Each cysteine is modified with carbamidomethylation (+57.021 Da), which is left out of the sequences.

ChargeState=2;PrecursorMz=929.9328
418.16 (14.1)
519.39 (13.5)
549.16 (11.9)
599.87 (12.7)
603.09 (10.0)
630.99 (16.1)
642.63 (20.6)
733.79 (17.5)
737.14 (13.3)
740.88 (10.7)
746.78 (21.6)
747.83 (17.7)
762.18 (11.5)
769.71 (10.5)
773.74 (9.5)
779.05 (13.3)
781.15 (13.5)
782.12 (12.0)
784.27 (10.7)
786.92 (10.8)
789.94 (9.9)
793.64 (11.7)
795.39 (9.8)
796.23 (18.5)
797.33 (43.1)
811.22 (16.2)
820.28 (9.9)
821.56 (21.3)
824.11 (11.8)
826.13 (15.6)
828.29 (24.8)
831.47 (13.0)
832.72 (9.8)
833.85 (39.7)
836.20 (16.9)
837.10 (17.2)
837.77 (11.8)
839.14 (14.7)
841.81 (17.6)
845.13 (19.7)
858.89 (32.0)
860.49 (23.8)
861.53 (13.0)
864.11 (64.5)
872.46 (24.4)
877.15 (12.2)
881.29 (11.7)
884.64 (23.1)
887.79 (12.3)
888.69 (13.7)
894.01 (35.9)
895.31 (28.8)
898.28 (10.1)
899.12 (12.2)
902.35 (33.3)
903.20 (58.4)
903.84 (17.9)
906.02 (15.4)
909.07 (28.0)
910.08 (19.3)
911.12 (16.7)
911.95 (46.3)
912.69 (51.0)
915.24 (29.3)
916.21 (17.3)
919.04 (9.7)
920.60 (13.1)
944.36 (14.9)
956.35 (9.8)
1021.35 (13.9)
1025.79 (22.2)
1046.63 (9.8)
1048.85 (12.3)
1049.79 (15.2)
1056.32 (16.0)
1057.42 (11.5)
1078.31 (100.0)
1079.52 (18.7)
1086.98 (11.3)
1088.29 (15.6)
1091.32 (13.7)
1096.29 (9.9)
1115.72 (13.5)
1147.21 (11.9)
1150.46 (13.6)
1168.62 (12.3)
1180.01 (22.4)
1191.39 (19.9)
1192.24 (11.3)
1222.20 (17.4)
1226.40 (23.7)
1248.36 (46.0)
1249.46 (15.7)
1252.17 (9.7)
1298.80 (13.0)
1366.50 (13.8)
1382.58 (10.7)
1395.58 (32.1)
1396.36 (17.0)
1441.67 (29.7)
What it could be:
1. YSNVFGIGDCINTPSSK (firm)
Elemental formula: C80H123N21O28S; Backbone bonds with an ion: 7 of 16; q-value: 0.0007; Protein: HTH CENPB-type domain-containing protein (PMACD_LOCUS8667, A0A821TE93); Residues: 462-478; Order taken from the database: Y1-V4, D9-I11, N12-T13, P14-K17
Interpreted peaks: y4 = 418.16; y9 = 1021.35; y10 = 1078.31; y11 = 1191.39; y12 = 1248.36; y13 = 1395.58; b7 = 781.15; b11 = 1226.40; b13 = 1441.67; b8-H2O = 820.28; b10-NH3 = 1096.29; y11 13C = 1192.24; y12 13C = 1249.46

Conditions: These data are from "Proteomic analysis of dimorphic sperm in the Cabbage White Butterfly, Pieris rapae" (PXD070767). The biological source of the sample is Pieris rapae rapae. The sample: health: wild-caught adult male. The peptides come from proteins digested with trypsin. The spectra come from Orbitrap Fusion Lumos, and fragmentation was by CID. The fragment scans are low resolution (about ±0.5 m/z).